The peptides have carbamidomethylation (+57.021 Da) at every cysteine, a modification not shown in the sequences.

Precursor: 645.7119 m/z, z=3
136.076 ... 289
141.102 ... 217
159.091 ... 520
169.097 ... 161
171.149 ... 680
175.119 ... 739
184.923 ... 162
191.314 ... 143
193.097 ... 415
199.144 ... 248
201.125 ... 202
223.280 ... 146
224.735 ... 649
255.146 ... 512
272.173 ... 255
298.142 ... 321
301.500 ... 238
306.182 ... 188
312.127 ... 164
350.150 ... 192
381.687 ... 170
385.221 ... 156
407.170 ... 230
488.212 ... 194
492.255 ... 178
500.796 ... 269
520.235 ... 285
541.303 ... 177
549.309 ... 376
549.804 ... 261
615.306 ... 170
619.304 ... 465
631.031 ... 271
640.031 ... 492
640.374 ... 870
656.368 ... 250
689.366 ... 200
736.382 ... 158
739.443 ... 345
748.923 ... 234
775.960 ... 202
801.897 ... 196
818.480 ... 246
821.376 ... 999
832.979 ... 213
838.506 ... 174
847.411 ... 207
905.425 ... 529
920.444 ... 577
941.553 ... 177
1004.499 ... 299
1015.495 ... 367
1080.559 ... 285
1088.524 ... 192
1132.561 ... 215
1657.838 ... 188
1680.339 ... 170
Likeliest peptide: RVEASLIGRDVVVTPAPR, 0.90
Monoisotopic mass: 1934.1061 Da
Explained intensity: 28%
Cleavages seen: 8 of 17
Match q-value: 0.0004
Fragment matches:
640.374: y6
175.119: y1
255.146: y2-NH3
640.031: p-NH3(3+)
549.309: b10(2+)
739.443: y7
1080.559: b10-NH3
272.173: y2
656.368: b6
775.960: y15(2+)
541.303: y5
838.506: y8
385.221: b3

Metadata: Source organism: Streptomyces peucetius subsp. caesius. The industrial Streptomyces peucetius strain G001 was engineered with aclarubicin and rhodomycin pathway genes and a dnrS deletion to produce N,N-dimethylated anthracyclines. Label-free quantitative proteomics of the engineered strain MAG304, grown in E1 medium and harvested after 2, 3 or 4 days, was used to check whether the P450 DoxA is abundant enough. Protein cleavage by trypsin. Instrument = Q Exactive HF; fragmentation = HCD.